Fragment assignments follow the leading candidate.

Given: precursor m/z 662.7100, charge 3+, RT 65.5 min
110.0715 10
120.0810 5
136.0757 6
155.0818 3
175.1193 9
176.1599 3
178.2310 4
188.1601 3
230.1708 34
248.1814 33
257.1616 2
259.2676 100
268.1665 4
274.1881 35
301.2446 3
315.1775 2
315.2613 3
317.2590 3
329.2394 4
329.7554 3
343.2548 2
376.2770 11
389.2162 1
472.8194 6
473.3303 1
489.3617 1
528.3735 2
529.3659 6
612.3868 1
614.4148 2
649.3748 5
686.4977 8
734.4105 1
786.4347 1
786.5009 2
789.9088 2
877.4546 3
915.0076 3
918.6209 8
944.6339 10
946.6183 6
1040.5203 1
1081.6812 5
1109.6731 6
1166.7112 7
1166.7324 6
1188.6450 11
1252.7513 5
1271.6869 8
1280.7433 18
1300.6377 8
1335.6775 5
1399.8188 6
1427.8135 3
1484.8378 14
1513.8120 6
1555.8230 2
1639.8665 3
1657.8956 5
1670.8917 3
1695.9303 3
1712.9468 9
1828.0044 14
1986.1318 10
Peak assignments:
175.12 y_1 +R
274.19 y_2 +V
389.22 y_3 +N(+0.98)
877.45 y_8
1040.52 y_9 +Y
1300.64 y_11 +PY
1657.90 y_12 +K(+229.16)
329.24 b_1 +(+229.16)-V
686.50 b_2 +K(+229.16)
946.62 b_4 +PY
1109.67 b_5 +Y
1166.71 b_6 +G
1280.74 b_7 +N
1427.81 b_8 +F
1484.84 b_9 +G
1712.95 b_11 +IN(+0.98)
257.16 y_2-NH3
734.41 b_9-NH3++
1695.93 b_11-NH3
301.24 a_1
918.62 a_4
1081.68 a_5
1252.75 a_7
1399.82 a_8
1986.13 parent
120.08 immonium F
136.08 immonium Y
230.17 cleaved tag
Top candidate: (+229.16)-VK(+229.16)PYYGNFGIN(+0.98)VR
Posterior probability: 99%
Chemical formula: C88[13C]8H146N20[15N]2O23; Theoretical neutral mass: 1985.1140 Da; Intensity explained: 44%; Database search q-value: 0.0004; Protein match: Probable glycine dehydrogenase (decarboxylating) subunit 2 (gcvPB, P54377); Order taken from the database: P3-Y4

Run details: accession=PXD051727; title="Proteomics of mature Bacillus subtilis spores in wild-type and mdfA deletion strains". The material is from Bacillus subtilis PY79. The proteins underwent trypsin digestion. The measurements were made on Orbitrap Fusion.